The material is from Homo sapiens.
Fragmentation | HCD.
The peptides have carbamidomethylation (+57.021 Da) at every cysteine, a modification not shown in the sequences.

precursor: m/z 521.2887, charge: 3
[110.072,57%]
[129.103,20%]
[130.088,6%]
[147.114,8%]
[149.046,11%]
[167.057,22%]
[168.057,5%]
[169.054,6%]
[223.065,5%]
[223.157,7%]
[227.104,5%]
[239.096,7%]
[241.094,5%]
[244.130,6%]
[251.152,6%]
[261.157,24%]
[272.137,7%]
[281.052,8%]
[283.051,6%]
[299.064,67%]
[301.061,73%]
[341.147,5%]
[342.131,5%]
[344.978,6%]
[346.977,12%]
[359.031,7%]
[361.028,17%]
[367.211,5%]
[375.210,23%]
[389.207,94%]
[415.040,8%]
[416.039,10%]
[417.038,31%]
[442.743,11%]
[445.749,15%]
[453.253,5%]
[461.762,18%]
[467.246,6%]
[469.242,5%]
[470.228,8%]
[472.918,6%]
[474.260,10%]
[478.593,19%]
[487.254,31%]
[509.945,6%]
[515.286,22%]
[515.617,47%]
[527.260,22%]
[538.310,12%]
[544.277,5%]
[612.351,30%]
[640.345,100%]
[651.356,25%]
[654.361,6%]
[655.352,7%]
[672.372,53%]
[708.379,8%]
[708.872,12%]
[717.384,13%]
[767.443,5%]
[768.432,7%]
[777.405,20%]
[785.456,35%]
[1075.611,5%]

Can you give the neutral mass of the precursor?
Neutral mass: 1560.844 Da; formula: (m/z − 1.00728) × 3.

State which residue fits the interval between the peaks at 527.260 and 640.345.
Observed difference: 113.085. Matching residue: leucine or isoleucine (L/I). Residue mass: 113.084.

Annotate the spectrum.
147.11 [y1 +K], 261.16 [y2 +N], 487.25 [y4 +PE], 244.13 [y4++], 672.37 [y6 +GK], 785.46 [y7 +I], 461.76 [y8++ +H], 272.14 [b2 +RD], 527.26 [b5 +TPG], 640.35 [b6 +L], 777.41 [b7 +H], 389.21 [b7++], 445.75 [b8++ +I], 474.26 [b9++ +G], 1075.61 [b10 +K], 538.31 [b10++], 651.36 [b12++ +PE], 708.38 [b13++ +N], 129.10 [y1-H2O], 130.09 [y1-NH3], 469.24 [y4-H2O], 470.23 [y4-NH3], 654.36 [y6-H2O], 655.35 [y6-NH3], 767.44 [y7-H2O], 768.43 [y7-NH3], 453.25 [y8-NH3++], 612.35 [a6], 515.29 [p-H2O+++], 515.62 [p-NH3+++], 223.16 [internal LH-CO], 227.10 [internal PE], 251.15 [internal LH], 341.15 [internal PEN], 110.07 [Imm-H]

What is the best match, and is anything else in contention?
RDTPGLHIGKPENK, 0.99

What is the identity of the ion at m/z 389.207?
The annotation at m/z 389.207 is b7++, which stands for the first 7 residues (RDTPGLH), charge 2+.

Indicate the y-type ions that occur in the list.
y1, y2, y4, y6, y7 and y8.